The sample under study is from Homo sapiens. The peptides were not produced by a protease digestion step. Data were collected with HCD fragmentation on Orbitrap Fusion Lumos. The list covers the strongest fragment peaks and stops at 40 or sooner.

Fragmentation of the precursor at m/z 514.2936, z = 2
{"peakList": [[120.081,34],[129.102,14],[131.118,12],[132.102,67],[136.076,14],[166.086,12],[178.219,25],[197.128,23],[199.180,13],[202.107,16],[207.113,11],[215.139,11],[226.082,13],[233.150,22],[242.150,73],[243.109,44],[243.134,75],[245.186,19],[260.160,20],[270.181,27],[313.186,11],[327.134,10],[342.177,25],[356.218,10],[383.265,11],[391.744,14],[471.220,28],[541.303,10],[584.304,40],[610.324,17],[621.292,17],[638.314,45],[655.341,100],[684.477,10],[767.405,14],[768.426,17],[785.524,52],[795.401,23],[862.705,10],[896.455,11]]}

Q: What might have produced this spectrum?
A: {"NQVELALQI": "high, 99%"}

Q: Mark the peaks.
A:
y1 132.102
b2-NH3 226.082
y2-H2O 242.150
b2 243.109
y2-NH3 243.134
y2 260.160
internal ALQ 313.186
b3 342.177
y3-NH3 356.218
b4 471.220
b5 584.304
b6-NH3 638.314
b6 655.341
b7 768.426

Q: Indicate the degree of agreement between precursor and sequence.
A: From the calculated m/z, 514.2928, an error of +1.6 ppm follows.

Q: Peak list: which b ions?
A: b2, b3, b4, b5, b6 and b7.